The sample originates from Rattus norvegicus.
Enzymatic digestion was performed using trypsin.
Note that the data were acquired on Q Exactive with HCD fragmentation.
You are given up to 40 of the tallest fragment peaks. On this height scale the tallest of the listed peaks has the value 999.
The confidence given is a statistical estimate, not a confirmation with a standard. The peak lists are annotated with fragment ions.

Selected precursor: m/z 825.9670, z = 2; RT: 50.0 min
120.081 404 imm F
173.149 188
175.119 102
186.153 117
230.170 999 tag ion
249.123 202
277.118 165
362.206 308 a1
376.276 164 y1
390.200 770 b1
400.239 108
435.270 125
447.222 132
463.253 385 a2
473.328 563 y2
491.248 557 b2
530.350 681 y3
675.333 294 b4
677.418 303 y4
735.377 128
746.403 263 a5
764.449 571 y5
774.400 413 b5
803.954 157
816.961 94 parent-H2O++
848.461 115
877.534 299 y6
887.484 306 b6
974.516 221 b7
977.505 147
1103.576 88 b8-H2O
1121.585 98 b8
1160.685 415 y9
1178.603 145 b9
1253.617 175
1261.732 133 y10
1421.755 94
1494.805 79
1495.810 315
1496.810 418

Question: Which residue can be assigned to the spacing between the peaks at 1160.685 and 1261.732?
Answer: Spacing 101.047 -> threonine (T), residue mass 101.048.

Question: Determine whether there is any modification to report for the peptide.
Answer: Yes. The peptide carries the following: a TMT 6/10/11-plex tag on the N-terminus, carbamidomethylation on C1 and a TMT 6/10/11-plex tag on K11.

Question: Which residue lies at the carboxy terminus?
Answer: Lysine, K.

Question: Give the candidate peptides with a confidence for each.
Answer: (+229.16)-C(+57.02)TPSVISFGPK(+229.16) [99%]

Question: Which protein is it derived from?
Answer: Heat shock protein 105 kDa (Hsph1, Q66HA8), residues 34 to 44.